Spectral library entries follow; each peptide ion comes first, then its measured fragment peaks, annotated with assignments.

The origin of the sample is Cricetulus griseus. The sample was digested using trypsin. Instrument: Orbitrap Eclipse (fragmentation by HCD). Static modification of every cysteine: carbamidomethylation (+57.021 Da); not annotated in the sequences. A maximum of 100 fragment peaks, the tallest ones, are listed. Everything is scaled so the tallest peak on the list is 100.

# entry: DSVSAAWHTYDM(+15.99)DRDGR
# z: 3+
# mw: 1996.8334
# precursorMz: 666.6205
# m/z	intensità [%]	assegnazione
848.861	100	y14^2+
816.861	61	y14-CH4SO^2+
359.029	42
769.826	39	y12^2+
734.308	38	y11^2+
232.141	32	y2
805.344	32	y13^2+
641.268	31	y10^2+
284.125	30	b3-H2O
737.827	25	y12-CH4SO^2+
658.308	23
702.308	22	y11-CH4SO^2+
566.244	21	y14^3+
203.067	21	b2
773.346	20	y13-CH4SO^2+
429.089	18
248.161	18
609.269	17	y10-CH4SO^2+
599.267	16	y15^3+
657.812	15
986.403	15
898.394	15	y15^2+
840.350	15	y14-NH3^2+
175.072	14	a2
494.298	14
355.071	14
572.739	13	y9^2+
230.060	13
744.441	13
873.482	13
839.336	12
552.291	12
1085.471	12
726.252	12
371.157	11	b4-H2O
660.616	10	prec-H2O^3+
1002.526	9
839.855	9	y14-H2O^2+
302.135	8	b3
1103.573	8
866.396	8	y15-CH4SO^2+
645.287	8	prec-CH4SO^3+
442.194	8	b5-H2O
807.857	7
347.230	7
537.233	7
383.170	7	y6^2+
540.745	7
256.130	7
607.381	6
389.168	6	b4
331.108	6
883.858	5	b15^2+
628.278	5	y16^3+
765.333	5	y6
614.797	5
503.269	5	y4
424.183	5
545.245	5
531.241	5	b6
187.108	5	internal SV
159.113	5	internal SV-CO
544.911	4
490.211	4
513.554	4
341.018	4
632.265	4	y10-H2O^2+
649.299	4
442.139	4
932.391	4
513.231	4	b6-H2O
632.758	4	y10-NH3^2+
175.119	4	y1
274.140	4	a3
796.836	4	y13-NH3^2+
230.150	4
313.097	4
1168.509	4
577.933	4
725.799	4	y11-NH3^2+
239.095	3
701.333	3	y6-CH4SO
225.043	3
159.092	3	imm. W
919.453	3
252.138	3	y4^2+
761.316	3	y12-NH3^2+
1115.571	3
299.062	3
604.650	3
632.377	3
484.203	3
351.171	3	y6-CH4SO^2+
1401.580	3
489.875	3
460.205	3	b5
986.530	3
1465.580	3
725.304	3	y11-H2O^2+
1186.519	3
P(correct): 99%